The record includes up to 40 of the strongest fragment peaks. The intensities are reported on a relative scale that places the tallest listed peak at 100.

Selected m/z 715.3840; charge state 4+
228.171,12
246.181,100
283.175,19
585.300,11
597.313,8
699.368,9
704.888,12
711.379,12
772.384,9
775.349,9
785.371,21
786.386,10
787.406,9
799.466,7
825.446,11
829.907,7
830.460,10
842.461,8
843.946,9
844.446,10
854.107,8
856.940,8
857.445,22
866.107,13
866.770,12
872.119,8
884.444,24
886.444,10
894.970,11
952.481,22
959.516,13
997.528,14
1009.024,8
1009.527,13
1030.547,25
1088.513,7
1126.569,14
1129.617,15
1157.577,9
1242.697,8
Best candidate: [Carbamyl]-KKKEEGVIDSSDKEIVAEAERLDVK [high]
Chemical formula: C121H208N34O45
Calculated mass: 2857.5033 Da
Precursor mass error: +1.3 ppm
Intensity explained: 51%
From protein: Eukaryotic translation initiation factor 5 (EIF5, P55010)
Protein positions: 249-273
Taxon: Homo sapiens
Neutral mass: 2857.507 Da
Order not fixed by the main ion series: K1-V7, S10-E14, A19-D23, V24-K25
Identified fragments: 228.171 (y2-18), 246.181 (y2), 283.175 (b2-17), 825.446 (b7-17), 830.460 (y7), 842.461 (b7), 856.940 (b15-17^2), 886.444 (y16-17^2), 894.970 (y16^2), 952.481 (y17^2), 959.516 (y8), 1009.024 (y18^2), 1009.527 (y18^2 iso1), 1030.547 (y9), 1129.617 (y10), 1242.697 (y11)

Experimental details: The material is from Homo sapiens. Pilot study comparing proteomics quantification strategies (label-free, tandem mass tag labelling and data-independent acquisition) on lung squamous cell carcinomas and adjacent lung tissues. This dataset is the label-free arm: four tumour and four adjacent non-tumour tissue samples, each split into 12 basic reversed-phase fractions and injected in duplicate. Experimental condition: material: lung tissue; clinical group: lung squamous cell carcinoma tumor; method: label-free LC-MS/MS, Q Exactive, basic reversed-phase fractionation; fraction: bRPLC fraction 04. The protease used was trypsin. The method of fragmentation was HCD.